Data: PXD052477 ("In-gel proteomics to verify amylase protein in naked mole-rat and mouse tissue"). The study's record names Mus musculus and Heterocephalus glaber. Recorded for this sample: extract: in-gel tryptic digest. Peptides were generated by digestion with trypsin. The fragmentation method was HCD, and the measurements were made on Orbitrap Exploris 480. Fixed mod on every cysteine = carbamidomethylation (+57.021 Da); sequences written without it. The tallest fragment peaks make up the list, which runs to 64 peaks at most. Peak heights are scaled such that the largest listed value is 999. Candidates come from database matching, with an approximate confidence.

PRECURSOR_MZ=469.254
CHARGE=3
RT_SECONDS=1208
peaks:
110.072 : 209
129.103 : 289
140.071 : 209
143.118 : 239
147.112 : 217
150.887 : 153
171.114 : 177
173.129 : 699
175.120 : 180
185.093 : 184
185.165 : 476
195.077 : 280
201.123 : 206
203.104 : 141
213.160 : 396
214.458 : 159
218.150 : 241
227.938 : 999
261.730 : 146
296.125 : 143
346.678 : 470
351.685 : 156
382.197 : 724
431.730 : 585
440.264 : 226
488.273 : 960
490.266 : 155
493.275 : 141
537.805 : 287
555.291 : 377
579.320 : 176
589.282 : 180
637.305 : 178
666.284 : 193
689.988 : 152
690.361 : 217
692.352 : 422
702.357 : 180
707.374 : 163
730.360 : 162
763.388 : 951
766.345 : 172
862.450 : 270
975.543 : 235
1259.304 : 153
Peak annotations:
m/z 147.11: y(1)
m/z 440.26: y(4)
m/z 555.29: y(5)
m/z 692.35: y(6)
m/z 346.68: y(6)++
m/z 763.39: y(7)
m/z 382.20: y(7)++
m/z 862.45: y(8)
m/z 431.73: y(8)++
m/z 975.54: y(9)
m/z 488.27: y(9)++
m/z 537.81: y(10)++
m/z 129.10: y(1)-H2O
m/z 579.32: y(11)-H2O++
m/z 203.10: a(2)
m/z 143.12: internal VA-CO
m/z 171.11: internal VA
m/z 173.13: internal TV-CO
m/z 185.17: internal VL-CO
m/z 201.12: internal TV
m/z 213.16: internal VL
m/z 110.07: Imm-H
Putative peptide: ETTVLVAHDGHVK 99%
Explained intensity: 64% | Backbone bonds with an ion: 8 of 12 | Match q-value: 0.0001 | Taxon: Heterocephalus glaber | Order not shown by the fragments: E1-T3, G10-V12